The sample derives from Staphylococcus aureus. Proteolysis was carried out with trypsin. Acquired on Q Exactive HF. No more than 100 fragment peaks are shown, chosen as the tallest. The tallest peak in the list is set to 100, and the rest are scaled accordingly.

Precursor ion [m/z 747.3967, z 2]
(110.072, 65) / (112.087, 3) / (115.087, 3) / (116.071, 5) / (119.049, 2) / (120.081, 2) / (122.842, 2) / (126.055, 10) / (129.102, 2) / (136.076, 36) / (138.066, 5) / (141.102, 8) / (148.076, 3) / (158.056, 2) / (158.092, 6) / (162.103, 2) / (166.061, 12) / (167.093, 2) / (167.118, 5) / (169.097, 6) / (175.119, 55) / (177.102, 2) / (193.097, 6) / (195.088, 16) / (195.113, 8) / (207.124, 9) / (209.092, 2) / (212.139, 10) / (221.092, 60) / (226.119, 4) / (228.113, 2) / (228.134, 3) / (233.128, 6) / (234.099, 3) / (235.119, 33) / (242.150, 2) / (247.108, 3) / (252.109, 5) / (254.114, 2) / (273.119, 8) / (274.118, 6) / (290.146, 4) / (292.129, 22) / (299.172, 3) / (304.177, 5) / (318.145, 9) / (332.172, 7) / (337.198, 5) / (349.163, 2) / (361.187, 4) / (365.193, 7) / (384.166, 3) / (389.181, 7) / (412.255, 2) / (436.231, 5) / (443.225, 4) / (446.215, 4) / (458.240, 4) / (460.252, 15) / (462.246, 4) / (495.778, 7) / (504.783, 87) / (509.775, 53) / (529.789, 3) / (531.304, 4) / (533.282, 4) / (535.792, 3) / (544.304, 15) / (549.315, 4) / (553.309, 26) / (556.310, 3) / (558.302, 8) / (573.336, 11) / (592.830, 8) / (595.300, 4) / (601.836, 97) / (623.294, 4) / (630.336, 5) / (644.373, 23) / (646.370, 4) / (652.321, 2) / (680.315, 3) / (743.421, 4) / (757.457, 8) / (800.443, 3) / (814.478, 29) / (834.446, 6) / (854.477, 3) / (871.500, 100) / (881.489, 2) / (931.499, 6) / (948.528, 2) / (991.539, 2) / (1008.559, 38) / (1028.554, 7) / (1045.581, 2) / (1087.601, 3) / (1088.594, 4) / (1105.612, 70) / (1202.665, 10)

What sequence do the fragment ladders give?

Precursor m/z 747.3967, charge 2+, neutral mass 1492.779 Da.

y ions: C-terminus first, starting mass water plus a proton (19.018):
y1 175.119: +156.101 = R
y2 290.146: +115.027 = D
y4 460.252: +170.106 = tentatively A + V, or G + L/I, order unknown
y5 573.336: +113.084 = L/I
y6 644.373: +71.037 = A
y7 757.457: +113.084 = L/I
y8 814.478: +57.021 = G
y9 871.500: +57.022 = G
y10 1008.559: +137.059 = H
y11 1105.612: +97.053 = P
y12 1202.665: +97.053 = P
From the final y ion to the whole peptide (MH+): 291.12 = tentatively Q + Y, order unknown

Beginning at a proton (1.007), read the b ions from the N-terminus:
b2 221.092: +220.085 = tentatively G + Y, order unknown
b3 292.129: +71.037 = A
b4 389.181: +97.052 = P
b6 623.294: +234.113 = tentatively A + Y, or F + S, or H + P, order unknown
b7 680.315: +57.021 = G

These steps get as far as [220.085 Da]APPHGGLAL[170.106 Da]DR, leaving the gaps open. I and L are not distinguished.

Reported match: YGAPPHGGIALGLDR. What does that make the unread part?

YG weighs 220.085, for the gap of 220.085.
GL weighs 170.106, for the gap of 170.106.
Total: 1492.779 Da calculated, 1492.779 Da from the precursor.

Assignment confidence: 99%
Fragment annotation: 871.500 y9+ | 601.836 y12++ | 504.783 y10++ | 1105.612 y11+ | 110.072 immonium H | 221.092 b2+ | 175.119 y1+ | 1008.559 y10+ | 136.076 immonium Y | 235.119 int(PH) | 814.478 y8+ | 553.309 y11++ | 644.373 y6+ | 292.129 b3+ | 195.088 int(HG) | 544.304 y11-H2O++ | 460.252 y4+ | 573.336 y5+ | 1202.665 y12+ | 207.124 int(PH-CO) | 195.113 int(PP) | 141.102 int(AP-CO) | 592.830 y12-H2O++ | 757.457 y7+ | 273.119 y2-NH3+ | 365.193 int(HGGI) | 495.778 y10-H2O++ | 332.172 int(PPH) | 389.181 b4+ | 193.097 a2+ | 274.118 b3-H2O+ | 169.097 int(AP) | 158.092 y1-NH3+ | 167.118 int(PP-CO) | 252.109 int(HGG) | 595.300 a6+ | 443.225 y4-NH3+ | 446.215 int(PPHGG) | 462.246 int(PHGGI) | 1088.594 y11-NH3+ | 290.146 y2+ | 533.282 int(PHGGIA) | 623.294 b6+ | 226.119 int(GAP) | 361.187 a4+ | 112.087 immonium R-NH3 | 1087.601 y11-H2O+ | 299.172 int(GGIA) | 556.310 y5-NH3+ | 228.134 int(GGI) | 854.477 y9-NH3+ | 680.315 b7+ | 652.321 a7+ | 242.150 int(GIA) | 991.539 y10-NH3+ | 349.163 int(PHGG) | 167.093 int(HG-CO)